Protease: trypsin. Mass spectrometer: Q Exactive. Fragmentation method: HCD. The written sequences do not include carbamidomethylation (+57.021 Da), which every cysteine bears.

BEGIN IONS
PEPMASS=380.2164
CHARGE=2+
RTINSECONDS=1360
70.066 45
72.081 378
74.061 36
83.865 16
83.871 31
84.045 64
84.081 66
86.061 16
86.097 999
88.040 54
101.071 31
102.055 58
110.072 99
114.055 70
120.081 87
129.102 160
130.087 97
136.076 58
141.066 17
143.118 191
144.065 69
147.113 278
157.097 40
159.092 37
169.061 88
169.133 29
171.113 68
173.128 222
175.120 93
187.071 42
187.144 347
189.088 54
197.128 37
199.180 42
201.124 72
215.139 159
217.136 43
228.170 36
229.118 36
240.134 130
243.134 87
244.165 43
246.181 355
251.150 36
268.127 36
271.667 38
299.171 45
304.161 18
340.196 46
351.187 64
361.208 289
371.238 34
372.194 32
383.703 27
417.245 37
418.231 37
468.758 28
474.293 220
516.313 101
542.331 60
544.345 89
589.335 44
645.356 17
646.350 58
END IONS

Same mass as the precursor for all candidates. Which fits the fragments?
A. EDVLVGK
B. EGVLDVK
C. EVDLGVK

Best fit: B

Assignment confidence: 99%
Explained peaks: y1 (147.11) | y2 (246.18) | y3 (361.21) | y4 (474.29) | b2 (187.07) | y1-H2O (129.10) | y1-NH3 (130.09) | y2-H2O (228.17) | b2-H2O (169.06) | b3-H2O (268.13) | a1 (102.06) | int(GV) (157.10) | int(LD-CO) (201.12) | int(LD) (229.12) | imm. V (72.08) | imm. E-H2O (84.05) | imm. K-NH3 (84.08) | imm. L/I (86.10) | imm. D (88.04)